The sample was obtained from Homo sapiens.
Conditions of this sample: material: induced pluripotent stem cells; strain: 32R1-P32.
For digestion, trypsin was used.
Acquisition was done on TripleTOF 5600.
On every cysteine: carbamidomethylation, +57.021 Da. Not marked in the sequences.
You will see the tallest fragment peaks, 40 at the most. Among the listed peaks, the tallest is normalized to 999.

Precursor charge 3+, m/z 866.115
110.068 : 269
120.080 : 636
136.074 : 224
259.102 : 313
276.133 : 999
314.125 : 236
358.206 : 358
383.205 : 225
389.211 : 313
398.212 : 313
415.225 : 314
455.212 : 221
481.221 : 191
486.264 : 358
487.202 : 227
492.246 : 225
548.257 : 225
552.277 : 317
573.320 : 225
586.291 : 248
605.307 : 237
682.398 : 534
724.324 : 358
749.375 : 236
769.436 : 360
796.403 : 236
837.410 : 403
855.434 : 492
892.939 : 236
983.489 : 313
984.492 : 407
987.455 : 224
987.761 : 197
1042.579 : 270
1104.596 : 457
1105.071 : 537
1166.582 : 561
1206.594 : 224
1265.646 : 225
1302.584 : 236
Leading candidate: FQLPVFLDSHFVYSFSPVAGPNK - good
Mods: none
Molecular formula: C126H178N28O32
Explained intensity: 37%
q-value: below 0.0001
Source protein: M-phase phosphoprotein 8 (MPHOSPH8, Q99549)
Explained peaks: 120.080 = F immonium, 136.074 = Y immonium, 259.102 = b2-NH3, 276.133 = b2, 358.206 = y3, 389.211 = b3, 415.225 = y4, 486.264 = b4, 682.398 = y7, 1166.582 = y11, 1265.646 = y12